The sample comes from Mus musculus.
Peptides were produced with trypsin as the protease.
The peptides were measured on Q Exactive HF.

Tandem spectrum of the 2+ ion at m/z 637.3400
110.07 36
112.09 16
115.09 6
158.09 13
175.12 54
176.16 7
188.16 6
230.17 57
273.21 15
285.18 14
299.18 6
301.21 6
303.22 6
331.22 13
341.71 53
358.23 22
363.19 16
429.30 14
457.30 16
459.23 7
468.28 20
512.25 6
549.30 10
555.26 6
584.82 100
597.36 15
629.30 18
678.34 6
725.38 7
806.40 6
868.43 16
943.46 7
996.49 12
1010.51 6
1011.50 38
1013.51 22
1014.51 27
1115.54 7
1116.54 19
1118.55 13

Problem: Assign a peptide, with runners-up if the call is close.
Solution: [+229.1629]-THQEVTSSR
Match confidence: firm
Other possibilities: -

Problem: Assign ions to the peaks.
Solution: 175.12 -> y1, 549.30 -> y5, 678.34 -> y6, 806.40 -> y7, 943.46 -> y8, 331.22 -> b1, 468.28 -> b2, 725.38 -> b4, 363.19 -> b4++, 158.09 -> y1-NH3, 303.22 -> a1, 110.07 -> Imm-H, 112.09 -> Imm-R-NH3, 230.17 -> whole tag

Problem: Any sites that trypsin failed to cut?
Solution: None were missed.